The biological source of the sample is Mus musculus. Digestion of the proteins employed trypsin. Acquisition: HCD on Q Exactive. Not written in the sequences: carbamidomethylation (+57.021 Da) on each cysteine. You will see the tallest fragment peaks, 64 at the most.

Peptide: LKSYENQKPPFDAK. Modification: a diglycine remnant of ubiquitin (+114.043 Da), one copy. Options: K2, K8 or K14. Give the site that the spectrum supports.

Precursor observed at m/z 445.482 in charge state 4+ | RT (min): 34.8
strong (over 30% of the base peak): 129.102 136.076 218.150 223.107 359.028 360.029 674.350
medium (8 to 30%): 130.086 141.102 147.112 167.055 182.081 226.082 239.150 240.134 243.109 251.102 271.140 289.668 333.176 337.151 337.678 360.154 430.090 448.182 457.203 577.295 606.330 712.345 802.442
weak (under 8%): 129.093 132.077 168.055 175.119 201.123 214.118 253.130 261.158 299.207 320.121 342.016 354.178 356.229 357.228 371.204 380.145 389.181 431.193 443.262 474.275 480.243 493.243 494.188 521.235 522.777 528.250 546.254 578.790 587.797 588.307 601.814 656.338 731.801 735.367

site: K2 | peptide: LK(gg)SYENQKPPFDAK. Looking at b4 at 606.330, y12(2+) at 712.345 and y7 at 802.442, the match is with K2, not with K8. On the basis of y2 at 218.150, y5 at 577.295 and y6 at 674.350, the site that fits is K2, not K14.

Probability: 99%
Labelled peaks: 129.102: y1-H2O, 130.086: y1-NH3, 136.076: imm Y, 147.112: y1, 201.123: y2-NH3, 218.150: y2, 223.107: internal SY-CO, 243.109: internal NQ, 251.102: internal SY, 333.176: y3, 337.678: y6(2+), 356.229: b2, 360.154: internal PFD, 371.204: internal NQK, 380.145: internal SYE, 431.193: internal PFDA, 443.262: b3, 480.243: y4, 493.243: internal K(gg)SY, 494.188: internal SYEN, 522.777: y9(2+), 577.295: y5, 578.790: y10-NH3(2+), 601.814: b9(2+), 606.330: b4, 656.338: y6-H2O, 674.350: y6, 712.345: y12(2+), 735.367: b5, 802.442: y7